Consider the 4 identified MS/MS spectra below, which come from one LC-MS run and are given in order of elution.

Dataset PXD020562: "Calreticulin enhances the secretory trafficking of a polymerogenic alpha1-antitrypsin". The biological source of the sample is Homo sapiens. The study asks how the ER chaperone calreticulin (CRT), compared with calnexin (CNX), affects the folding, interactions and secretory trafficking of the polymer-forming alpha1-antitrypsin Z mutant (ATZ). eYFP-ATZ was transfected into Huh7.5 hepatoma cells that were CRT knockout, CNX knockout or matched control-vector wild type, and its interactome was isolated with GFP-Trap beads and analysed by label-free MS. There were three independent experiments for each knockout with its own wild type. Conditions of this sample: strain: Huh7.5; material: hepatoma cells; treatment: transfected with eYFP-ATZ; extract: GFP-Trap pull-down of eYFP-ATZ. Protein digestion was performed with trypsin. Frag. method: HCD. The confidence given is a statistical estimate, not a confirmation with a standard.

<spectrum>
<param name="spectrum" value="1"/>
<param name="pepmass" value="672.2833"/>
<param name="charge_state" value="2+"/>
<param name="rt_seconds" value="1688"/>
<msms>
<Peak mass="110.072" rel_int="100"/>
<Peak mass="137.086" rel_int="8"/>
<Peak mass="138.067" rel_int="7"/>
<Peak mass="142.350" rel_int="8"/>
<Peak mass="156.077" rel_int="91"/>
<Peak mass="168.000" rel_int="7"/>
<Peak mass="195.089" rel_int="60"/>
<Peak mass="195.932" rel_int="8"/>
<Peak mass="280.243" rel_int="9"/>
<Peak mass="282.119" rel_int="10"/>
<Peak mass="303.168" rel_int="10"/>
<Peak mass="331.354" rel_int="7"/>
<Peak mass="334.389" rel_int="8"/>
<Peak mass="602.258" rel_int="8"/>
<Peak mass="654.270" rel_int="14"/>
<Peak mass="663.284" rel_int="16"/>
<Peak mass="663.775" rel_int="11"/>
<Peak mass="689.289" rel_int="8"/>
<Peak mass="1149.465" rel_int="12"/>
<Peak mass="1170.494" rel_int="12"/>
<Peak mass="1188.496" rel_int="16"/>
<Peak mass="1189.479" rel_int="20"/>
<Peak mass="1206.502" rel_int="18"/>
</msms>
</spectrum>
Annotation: 110.072 -> immonium H, 156.077 -> y1, 195.089 -> b2, 1189.479 -> y13-NH3, 1206.502 -> y13, 1188.496 -> b13, 663.284 -> precursor-H2O++, 1170.494 -> b13-H2O, 1149.465 -> y12, 663.775 -> precursor-NH3++, 282.119 -> b3, 689.289 -> y7, 602.258 -> y6, 138.067 -> y1-H2O
Proposed peptide: HGSTSGQSSSSGQH 90%
Formula: C50H78N20O24
Explained intensity: 83%
Protein's organism: Homo sapiens
Cleavage: one end was not made by the enzyme

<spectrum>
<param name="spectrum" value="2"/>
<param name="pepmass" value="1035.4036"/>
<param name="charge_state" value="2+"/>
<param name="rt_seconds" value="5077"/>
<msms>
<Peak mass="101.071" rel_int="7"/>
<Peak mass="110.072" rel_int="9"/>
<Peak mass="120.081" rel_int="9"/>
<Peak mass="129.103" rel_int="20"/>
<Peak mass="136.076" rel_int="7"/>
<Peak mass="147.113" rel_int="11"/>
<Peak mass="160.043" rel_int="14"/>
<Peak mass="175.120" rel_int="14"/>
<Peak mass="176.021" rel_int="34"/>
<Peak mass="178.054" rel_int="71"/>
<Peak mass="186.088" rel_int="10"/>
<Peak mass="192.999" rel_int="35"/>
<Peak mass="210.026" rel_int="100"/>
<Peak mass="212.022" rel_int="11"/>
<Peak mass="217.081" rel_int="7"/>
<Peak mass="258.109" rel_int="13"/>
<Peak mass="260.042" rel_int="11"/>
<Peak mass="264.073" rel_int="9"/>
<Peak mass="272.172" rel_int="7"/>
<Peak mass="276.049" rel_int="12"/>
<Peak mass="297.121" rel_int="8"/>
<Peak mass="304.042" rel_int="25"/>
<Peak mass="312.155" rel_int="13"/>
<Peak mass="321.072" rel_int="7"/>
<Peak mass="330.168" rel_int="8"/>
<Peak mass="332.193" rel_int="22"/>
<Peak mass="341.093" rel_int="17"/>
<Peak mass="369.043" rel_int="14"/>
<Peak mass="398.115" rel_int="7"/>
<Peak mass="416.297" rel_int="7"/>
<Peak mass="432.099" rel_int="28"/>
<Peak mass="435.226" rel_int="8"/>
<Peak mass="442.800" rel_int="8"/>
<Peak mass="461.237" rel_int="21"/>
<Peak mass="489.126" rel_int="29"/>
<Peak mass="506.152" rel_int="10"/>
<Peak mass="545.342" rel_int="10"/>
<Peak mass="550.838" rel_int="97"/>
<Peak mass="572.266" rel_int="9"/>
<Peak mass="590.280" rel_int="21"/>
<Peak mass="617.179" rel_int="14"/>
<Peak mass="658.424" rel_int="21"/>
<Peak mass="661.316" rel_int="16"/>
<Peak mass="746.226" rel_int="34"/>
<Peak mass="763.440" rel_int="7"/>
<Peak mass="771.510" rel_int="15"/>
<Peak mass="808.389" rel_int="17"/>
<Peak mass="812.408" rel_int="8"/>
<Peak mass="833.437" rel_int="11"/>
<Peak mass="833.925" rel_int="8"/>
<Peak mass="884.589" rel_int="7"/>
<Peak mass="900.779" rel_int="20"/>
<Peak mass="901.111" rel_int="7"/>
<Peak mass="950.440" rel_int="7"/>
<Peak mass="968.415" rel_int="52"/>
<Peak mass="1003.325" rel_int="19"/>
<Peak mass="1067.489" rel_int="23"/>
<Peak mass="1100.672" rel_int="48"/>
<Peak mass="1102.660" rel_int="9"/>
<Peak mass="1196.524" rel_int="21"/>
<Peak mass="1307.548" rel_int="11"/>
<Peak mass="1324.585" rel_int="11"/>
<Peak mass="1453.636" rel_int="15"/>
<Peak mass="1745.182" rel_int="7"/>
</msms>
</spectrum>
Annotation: 968.415 -> y8, 746.226 -> b6, 489.126 -> b4, 432.099 -> b3, 304.042 -> b2, 1067.489 -> y9, 332.193 -> y3, 1196.524 -> y10, 590.280 -> y5, 461.237 -> y4, 129.103 -> y1-H2O, 1003.325 -> b8, 808.389 -> y7, 661.316 -> y6, 1453.636 -> y12, 617.179 -> b5, 276.049 -> a2, 1324.585 -> y11, 147.113 -> y1, 1307.548 -> y11-NH3, 572.266 -> y5-H2O, 120.081 -> immonium F, 101.071 -> immonium Q
Proposed peptide: C(pyrocam)C(cam)QGQEQEVC(cam)FAEEGQK 90%
Explained intensity: 38%
Protein's organism: Homo sapiens

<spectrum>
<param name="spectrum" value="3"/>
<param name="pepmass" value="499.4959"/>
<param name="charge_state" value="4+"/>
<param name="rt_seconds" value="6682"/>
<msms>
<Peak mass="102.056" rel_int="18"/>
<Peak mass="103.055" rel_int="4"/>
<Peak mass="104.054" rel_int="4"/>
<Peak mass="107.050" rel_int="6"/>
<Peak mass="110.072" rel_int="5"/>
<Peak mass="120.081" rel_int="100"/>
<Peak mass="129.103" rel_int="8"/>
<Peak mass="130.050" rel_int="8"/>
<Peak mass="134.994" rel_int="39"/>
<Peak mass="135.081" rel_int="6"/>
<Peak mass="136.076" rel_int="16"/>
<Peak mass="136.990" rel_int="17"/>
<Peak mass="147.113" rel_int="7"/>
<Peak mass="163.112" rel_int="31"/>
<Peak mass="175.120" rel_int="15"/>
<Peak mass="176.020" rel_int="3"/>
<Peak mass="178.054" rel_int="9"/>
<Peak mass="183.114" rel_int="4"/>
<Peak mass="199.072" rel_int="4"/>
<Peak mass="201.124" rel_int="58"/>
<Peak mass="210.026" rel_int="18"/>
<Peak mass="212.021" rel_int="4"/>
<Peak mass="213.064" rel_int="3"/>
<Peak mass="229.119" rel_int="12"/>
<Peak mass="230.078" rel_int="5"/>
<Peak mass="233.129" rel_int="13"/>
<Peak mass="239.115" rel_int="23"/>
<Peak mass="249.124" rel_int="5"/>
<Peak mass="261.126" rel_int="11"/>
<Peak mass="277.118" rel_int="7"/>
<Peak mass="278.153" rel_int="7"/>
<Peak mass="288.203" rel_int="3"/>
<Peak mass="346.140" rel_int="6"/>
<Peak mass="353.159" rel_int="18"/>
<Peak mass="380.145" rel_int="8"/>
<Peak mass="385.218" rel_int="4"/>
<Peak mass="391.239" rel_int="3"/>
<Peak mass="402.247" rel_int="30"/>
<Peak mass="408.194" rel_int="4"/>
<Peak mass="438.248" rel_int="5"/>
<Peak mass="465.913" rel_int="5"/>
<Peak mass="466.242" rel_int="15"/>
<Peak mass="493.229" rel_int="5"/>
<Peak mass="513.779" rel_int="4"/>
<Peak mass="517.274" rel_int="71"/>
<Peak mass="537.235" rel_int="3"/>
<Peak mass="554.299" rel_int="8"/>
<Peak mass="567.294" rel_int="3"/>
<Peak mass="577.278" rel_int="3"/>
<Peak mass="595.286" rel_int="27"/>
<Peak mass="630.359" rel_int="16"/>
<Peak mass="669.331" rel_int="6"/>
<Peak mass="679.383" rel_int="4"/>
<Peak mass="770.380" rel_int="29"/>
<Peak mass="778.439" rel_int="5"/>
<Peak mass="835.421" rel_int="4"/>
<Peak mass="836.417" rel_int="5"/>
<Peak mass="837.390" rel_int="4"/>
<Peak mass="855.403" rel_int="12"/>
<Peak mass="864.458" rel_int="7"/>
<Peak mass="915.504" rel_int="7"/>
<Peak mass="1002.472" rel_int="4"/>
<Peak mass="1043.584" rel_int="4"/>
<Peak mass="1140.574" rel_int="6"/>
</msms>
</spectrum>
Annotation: 120.081 -> immonium F, 517.274 -> y4, 201.124 -> internal IN(deam)-CO, 402.247 -> y3, 595.286 -> b5, 239.115 -> b2, 102.056 -> immonium E, 353.159 -> b3, 630.359 -> y5, 136.076 -> immonium Y, 466.242 -> b4, 175.120 -> y1, 233.129 -> internal PY-CO, 229.119 -> internal IN(deam), 855.403 -> b7, 261.126 -> internal PY, 864.458 -> y7, 277.118 -> internal FE, 1140.574 -> y9, 110.072 -> immonium H, 230.078 -> internal N(deam)N, 438.248 -> a4, 493.229 -> b8-NH3++, 249.124 -> internal FE-CO, 1002.472 -> b8, 385.218 -> y3-NH3, 408.194 -> internal PYF, 837.390 -> b7-H2O, 288.203 -> y2, 567.294 -> a5, 537.235 -> internal EPYF, 577.278 -> b5-H2O
Proposed peptide: THNLEPYFESFIN(deam)NLR 99%
Formula: C91H131N23O28
Explained intensity: 65%
Protein's organism: Homo sapiens

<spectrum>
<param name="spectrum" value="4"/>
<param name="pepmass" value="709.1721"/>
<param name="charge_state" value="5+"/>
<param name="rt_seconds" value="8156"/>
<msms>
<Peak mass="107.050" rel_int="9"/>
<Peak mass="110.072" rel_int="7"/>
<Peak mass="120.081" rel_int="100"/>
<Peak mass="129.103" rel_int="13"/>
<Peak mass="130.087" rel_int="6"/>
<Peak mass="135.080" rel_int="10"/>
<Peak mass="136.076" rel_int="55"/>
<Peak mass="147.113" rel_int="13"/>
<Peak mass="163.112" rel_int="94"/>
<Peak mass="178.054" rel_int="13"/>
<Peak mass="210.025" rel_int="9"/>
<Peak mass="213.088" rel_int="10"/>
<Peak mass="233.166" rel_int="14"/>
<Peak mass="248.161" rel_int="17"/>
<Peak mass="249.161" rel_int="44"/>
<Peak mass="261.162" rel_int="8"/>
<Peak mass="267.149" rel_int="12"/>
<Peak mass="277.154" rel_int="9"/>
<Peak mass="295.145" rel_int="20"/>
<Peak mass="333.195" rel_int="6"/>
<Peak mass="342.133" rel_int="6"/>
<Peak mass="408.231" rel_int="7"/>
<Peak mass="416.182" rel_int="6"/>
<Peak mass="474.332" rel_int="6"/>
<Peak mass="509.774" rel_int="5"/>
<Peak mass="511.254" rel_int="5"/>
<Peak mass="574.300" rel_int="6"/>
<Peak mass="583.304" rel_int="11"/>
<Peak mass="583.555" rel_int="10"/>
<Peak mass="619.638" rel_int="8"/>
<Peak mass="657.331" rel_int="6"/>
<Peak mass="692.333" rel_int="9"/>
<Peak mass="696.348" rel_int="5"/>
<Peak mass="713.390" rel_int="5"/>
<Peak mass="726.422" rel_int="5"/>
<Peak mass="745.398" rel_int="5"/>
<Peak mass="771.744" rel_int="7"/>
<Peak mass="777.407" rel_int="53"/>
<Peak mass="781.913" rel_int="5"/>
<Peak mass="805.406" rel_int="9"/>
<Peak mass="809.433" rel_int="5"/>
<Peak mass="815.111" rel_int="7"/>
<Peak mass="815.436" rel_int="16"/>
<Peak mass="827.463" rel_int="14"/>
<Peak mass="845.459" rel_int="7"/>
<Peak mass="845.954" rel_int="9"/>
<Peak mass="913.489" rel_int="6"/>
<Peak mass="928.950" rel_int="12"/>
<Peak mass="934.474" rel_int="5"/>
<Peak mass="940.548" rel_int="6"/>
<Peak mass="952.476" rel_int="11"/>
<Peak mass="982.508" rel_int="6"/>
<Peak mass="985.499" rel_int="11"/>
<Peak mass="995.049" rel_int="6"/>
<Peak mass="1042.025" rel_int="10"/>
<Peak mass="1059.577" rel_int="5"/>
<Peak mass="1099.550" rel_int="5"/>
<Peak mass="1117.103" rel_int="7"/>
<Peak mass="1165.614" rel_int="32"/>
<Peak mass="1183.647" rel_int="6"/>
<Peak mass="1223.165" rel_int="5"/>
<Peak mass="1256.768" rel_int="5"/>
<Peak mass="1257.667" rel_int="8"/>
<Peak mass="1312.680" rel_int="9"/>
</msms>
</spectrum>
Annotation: 120.081 -> immonium F, 136.076 -> immonium Y, 777.407 -> y20+++, 249.161 -> a2, 1165.614 -> y20++, 295.145 -> internal FF, 248.161 -> y2, 827.463 -> y7, 233.166 -> internal IF-CO, 129.103 -> y1-H2O, 147.113 -> y1, 267.149 -> internal FF-CO, 952.476 -> b9, 583.304 -> y10-H2O++, 213.088 -> internal PD, 805.406 -> b8, 845.954 -> y14++, 277.154 -> b2, 1312.680 -> y11, 692.333 -> b7, 261.162 -> internal IF, 408.231 -> internal IFF, 110.072 -> immonium H, 815.111 -> y21+++, 995.049 -> y17++, 474.332 -> y4, 1183.647 -> y10, 130.087 -> y1-NH3, 940.548 -> y8, 342.133 -> internal PDE, 713.390 -> y12++, 934.474 -> b9-H2O, 1059.577 -> y18++, 726.422 -> y6, 1099.550 -> b10, 781.913 -> y13++
Proposed peptide: YLGN(deam)ATAIFFLPDEGKLQHLENELTHDIITK 90%
Formula: C162H249N39O50
Explained intensity: 65%
Protein's organism: Homo sapiens